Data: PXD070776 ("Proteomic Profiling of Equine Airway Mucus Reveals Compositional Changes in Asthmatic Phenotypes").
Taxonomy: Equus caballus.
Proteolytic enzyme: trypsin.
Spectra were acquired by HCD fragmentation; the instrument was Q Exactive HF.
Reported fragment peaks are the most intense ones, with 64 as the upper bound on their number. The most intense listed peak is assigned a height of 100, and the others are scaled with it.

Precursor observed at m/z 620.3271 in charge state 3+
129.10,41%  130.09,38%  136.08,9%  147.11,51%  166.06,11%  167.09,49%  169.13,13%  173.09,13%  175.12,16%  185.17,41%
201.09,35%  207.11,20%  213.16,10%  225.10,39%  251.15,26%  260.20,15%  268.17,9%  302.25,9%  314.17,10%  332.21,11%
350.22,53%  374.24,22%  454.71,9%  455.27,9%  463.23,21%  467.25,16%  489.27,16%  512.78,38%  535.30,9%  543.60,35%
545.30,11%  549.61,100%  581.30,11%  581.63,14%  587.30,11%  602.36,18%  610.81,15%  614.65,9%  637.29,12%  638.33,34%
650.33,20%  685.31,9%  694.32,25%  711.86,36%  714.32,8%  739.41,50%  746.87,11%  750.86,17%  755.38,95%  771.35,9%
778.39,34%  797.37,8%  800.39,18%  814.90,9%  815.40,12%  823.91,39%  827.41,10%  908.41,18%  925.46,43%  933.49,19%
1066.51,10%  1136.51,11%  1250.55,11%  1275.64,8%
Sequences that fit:
1. VLHSFGEGVH[+57.0215]HLDNLK [90%]
Modified residues: carbamidomethylation on H10
Chemical formula: C83H127N25O24
Precursor error: +5.9 ppm
Cleavages seen: 14 of 15
Measured neutral mass: 1857.959 Da
Assigned peaks:
- 147.11: y1
- 260.20: y2
- 374.24: y3
- 489.27: y4
- 602.36: y5
- 739.41: y6
- 933.49: y7
- 467.25: y7(2+)
- 545.30: y9(2+)
- 1275.64: y11
- 638.33: y11(2+)
- 711.86: y12(2+)
- 755.38: y13(2+)
- 823.91: y14(2+)
- 549.61: y14(3+)
- 587.30: y15(3+)
- 213.16: b2
- 350.22: b3
- 827.41: b8
- 800.39: b14(2+)
- 129.10: y1-H2O
- 130.09: y1-NH3
- 746.87: y13-NH3(2+)
- 814.90: y14-H2O(2+)
- 815.40: y14-NH3(2+)
- 332.21: b3-H2O
- 185.17: a2
- 614.65: precursor-NH3(3+)
- 225.10: HS internal
- 251.15: LH internal